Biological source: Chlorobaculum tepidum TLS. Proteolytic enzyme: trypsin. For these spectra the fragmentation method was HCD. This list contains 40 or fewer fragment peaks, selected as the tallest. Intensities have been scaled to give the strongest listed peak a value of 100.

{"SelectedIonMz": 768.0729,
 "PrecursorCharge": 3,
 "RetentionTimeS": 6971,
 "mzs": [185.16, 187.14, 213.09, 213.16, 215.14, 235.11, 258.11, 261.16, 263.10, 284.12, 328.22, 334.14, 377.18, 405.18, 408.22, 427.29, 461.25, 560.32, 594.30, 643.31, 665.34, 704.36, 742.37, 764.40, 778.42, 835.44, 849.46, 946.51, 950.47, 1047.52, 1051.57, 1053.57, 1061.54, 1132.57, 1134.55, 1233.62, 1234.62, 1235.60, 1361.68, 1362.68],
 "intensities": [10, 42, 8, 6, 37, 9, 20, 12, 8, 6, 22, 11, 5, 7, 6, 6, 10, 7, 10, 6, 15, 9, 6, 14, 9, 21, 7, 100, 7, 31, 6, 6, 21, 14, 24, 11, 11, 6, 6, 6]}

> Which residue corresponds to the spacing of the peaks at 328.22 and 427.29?
The observed gap, 99.07, agrees with the residue mass of valine (V), 99.07.

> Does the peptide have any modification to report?
Modifications to report: none.

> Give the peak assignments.
185.16,LV-CO internal
187.14,a2
213.09,PD internal
213.16,LV internal
215.14,b2
284.12,PDA internal
328.22,b3
427.29,b4
461.25,y4
560.32,y5
764.40,y7
835.44,y8
950.47,y9
1047.52,y10
1134.55,y11
1233.62,y12
1234.62,y12+i
1361.68,y13
1362.68,y13+i

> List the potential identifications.
TILVVGDDKQVSPDAGFVSAQR
Reliability: firm
Probably mixed in: AADFADPALAGAGFSR (2+), giving b3 258.11, b4 405.18, y6 594.30, y7 665.34, y8 778.42, y9 849.46, y10 946.51, y11 1061.54, y12 1132.57